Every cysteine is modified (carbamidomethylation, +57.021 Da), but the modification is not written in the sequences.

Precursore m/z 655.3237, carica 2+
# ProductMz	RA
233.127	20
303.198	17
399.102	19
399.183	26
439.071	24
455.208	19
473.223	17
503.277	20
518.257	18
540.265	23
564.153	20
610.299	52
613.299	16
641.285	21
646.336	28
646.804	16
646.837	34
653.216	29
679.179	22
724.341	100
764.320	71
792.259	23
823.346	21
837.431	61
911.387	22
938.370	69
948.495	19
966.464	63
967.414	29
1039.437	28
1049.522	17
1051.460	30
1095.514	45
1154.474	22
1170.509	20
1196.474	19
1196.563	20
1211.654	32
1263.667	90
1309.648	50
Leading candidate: LTEELNAFNMK [almost certain]
Error: -4.2 ppm
Bond coverage: 6 of 10
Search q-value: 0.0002
Source protein: LOW QUALITY PROTEIN: apolipoprotein Bb, tandem duplicate 1 (apobb.1, A0A6P6RLQ1)
Location: 2045-2055
Observed mass: 1308.633 Da
Order taken from the database: A7-K11
What each peak is:
455.208,b(4)-H2O
473.223,b(4)
610.299,y(5)
646.804,p-NH3++
724.341,y(6)
837.431,y(7)
966.464,y(8)
1095.514,y(9)
1196.563,y(10)
1309.648,p

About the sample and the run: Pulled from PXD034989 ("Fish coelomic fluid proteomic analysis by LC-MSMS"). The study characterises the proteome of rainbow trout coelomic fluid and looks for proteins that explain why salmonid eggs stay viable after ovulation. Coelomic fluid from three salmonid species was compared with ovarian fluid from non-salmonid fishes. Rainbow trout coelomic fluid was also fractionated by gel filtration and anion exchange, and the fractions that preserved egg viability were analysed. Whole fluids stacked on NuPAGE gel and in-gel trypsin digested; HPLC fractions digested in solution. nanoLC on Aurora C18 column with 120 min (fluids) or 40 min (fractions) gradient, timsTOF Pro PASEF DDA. Enzymatic digestion was performed using trypsin. The instrument was timsTOF Pro.